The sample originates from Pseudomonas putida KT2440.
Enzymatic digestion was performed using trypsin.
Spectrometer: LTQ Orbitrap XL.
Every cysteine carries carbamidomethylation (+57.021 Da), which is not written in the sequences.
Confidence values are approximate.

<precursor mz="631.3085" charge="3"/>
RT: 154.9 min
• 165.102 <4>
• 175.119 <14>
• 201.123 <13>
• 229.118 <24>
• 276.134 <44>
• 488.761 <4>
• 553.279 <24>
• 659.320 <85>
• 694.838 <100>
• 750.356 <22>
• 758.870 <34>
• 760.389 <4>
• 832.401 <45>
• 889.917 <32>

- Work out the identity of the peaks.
  175.119	y1+
488.761	y7++
553.279	y8++
659.320	y10++
694.838	y11++
758.870	y12++
832.401	y13++
889.917	y14++
229.118	b2+
750.356	y12-NH3++
201.123	a2+
276.134	FQ internal

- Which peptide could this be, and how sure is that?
  1. LDFQAPDEQRFPCLR, probability 99%

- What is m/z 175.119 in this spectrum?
  m/z 175.119, ion y1+, the last residue (R), charge 1+.

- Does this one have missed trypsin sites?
  1, located after R10.